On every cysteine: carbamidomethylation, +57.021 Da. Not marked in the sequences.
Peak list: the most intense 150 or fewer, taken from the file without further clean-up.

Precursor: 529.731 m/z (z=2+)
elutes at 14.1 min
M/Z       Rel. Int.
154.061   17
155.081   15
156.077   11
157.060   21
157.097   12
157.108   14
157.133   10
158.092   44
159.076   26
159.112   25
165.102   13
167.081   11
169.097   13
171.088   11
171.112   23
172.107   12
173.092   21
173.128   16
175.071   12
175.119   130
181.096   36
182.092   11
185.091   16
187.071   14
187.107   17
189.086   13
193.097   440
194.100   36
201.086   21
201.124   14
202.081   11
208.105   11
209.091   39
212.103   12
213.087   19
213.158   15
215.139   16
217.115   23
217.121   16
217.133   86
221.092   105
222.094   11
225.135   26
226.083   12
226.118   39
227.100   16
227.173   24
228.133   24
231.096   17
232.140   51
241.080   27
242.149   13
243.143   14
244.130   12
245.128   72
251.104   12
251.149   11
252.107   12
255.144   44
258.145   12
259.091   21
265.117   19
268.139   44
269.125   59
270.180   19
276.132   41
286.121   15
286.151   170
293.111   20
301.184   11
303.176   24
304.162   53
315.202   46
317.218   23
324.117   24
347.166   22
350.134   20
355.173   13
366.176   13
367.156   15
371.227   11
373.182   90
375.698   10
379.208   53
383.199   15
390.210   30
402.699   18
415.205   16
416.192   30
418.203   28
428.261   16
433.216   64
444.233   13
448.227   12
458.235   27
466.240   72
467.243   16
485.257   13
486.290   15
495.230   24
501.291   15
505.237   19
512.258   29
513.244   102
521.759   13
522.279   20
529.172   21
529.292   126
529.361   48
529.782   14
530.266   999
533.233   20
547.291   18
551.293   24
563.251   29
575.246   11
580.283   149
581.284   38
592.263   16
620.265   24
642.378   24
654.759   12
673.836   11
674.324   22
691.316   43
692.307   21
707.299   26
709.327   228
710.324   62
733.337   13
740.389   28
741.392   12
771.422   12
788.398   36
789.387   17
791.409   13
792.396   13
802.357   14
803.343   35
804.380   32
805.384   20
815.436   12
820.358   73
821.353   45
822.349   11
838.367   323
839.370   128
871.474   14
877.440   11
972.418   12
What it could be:
* GYEENSFGR (confident)
Modifications: none; Chemical formula: C45H63N13O17; Monoisotopic mass: 1057.4465 Da; Explained intensity: 35%; Observed mass: 1057.447 Da
Fragment matches:
157.108,y1-H2O+
158.092,y1-NH3+
175.119,y1+
193.097,a2+
194.100,a2+ M+1
202.081,int(NS)
221.092,b2+
222.094,b2+ M+1
231.096,int(EE-CO)
232.140,y2+
241.080,int(EE-H2O)
259.091,int(EE)
265.117,int(YE-CO)
293.111,int(YE)
350.134,b3+
379.208,y3+
448.227,y4-H2O+
466.240,y4+
467.243,y4+ M+1
563.251,y5-NH3+
580.283,y5+
581.284,y5+ M+1
691.316,y6-H2O+
709.327,y6+
710.324,y6+ M+1
820.358,y7-H2O+
838.367,y7+
839.370,y7+ M+1

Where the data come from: The sample derives from Nicotiana benthamiana. Conditions of this sample: material: leaf; treatment: AZD-8055 (TOR inhibitor); dose: 10 µM. Digestion of the proteins employed trypsin. Spectra were acquired by HCD fragmentation; the instrument was Q Exactive.